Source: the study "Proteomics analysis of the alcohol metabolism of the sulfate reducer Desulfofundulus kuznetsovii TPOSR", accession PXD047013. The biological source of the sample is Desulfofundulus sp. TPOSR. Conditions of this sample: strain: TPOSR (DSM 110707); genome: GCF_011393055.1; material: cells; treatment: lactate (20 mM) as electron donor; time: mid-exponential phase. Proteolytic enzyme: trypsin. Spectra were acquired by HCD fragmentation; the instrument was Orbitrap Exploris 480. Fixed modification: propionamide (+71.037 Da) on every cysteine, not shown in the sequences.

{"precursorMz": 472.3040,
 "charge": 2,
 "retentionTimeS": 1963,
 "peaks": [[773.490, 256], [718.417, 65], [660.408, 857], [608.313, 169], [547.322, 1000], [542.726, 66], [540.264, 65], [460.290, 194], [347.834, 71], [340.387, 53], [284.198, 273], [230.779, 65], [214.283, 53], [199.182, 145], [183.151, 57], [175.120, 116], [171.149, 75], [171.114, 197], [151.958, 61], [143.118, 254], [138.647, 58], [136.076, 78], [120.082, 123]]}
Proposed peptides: {"GLILSALTR": "99%"}
Molecular formula: C42H78N12O12 | Error: +7.7 ppm | Intensity explained: 72% | Neutral mass: 942.593 Da | Order taken from the database: G1-L2, A6-T8
Interpreted peaks:
a2	143.118
b2	171.114
y1	175.120
b3	284.198
y4	460.290
y5	547.322
y6	660.408
y7	773.490